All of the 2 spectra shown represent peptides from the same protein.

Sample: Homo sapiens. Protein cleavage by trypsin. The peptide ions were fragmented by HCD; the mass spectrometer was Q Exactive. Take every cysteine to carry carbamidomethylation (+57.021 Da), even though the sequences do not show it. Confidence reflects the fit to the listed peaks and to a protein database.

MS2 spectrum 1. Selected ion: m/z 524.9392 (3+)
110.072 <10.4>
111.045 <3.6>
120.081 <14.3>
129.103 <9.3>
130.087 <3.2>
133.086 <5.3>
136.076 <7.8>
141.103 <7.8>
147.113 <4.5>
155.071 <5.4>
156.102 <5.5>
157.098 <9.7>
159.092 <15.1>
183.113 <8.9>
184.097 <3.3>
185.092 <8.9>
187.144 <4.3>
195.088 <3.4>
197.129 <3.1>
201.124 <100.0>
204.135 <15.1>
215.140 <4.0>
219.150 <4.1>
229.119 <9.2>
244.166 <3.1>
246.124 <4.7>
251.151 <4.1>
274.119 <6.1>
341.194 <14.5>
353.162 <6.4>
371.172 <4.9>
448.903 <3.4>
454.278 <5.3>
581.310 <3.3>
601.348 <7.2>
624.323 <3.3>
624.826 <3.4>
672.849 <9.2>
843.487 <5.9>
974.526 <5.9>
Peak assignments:
* 147.113 = y1 +K
* 204.135 = y2 +G
* 341.194 = y3 +H
* 454.278 = y4 +L
* 601.348 = y5 +F
* 843.487 = y6 +K(gg)
* 974.526 = y7 +M
* 624.323 = y9++ +SW
* 672.849 = y10++ +P
* 448.903 = y10+++
* 229.119 = b2 +DL
* 129.103 = y1-H2O
* 130.087 = y1-NH3
* 201.124 = a2
* 157.098 = internal PS-CO
* 185.092 = internal PS
* 195.088 = internal HG
* 246.124 = internal SW-CO
* 251.151 = internal LH
* 274.119 = internal SW
* 353.162 = internal PSW-H2O
* 371.172 = internal PSW
* 110.072 = Imm-H
* 120.081 = Imm-F
* 159.092 = Imm-W
* 624.826 = y9++ M+1
Candidate sequences:
- DLPSWMK(gg)FLHGK, probability 99%

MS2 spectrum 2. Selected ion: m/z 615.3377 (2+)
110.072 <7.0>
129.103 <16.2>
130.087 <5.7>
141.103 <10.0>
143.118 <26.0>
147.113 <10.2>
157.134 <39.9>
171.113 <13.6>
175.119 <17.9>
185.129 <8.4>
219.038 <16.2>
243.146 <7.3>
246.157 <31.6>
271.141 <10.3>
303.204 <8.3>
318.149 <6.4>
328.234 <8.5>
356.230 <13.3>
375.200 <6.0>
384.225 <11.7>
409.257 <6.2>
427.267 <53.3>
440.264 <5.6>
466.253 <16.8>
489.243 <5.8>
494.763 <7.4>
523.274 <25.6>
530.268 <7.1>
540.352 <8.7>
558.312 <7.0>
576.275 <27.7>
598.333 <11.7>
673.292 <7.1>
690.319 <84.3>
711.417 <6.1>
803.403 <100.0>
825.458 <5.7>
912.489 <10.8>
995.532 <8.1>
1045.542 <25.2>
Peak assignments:
* 175.119 = y1 +R
* 246.157 = y2 +A
* 375.200 = y3 +E
* 489.243 = y4 +N
* 576.275 = y5 +S
* 690.319 = y6 +N
* 803.403 = y7 +L
* 1045.542 = y8 +K(gg)
* 523.274 = y8++
* 185.129 = b2 +AL
* 427.267 = b3 +K(gg)
* 540.352 = b4 +L
* 673.292 = y6-NH3
* 409.257 = b3-H2O
* 157.134 = a2
* 328.234 = internal LK(gg)-CO
* 356.230 = internal LK(gg)
Candidate sequences:
- ALK(gg)LNSNEAR, probability 90%
Further peaks fit a co-eluting peptide: AVM(ox)SNLSAHGVK [z=2] - y1 147.113, b2 171.113, y3 303.204, b3 318.149, y4 440.264, y6 598.333, y7 711.417, y8 825.458, y9 912.489

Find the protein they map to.
DNA-dependent protein kinase catalytic subunit (PRKDC, P78527).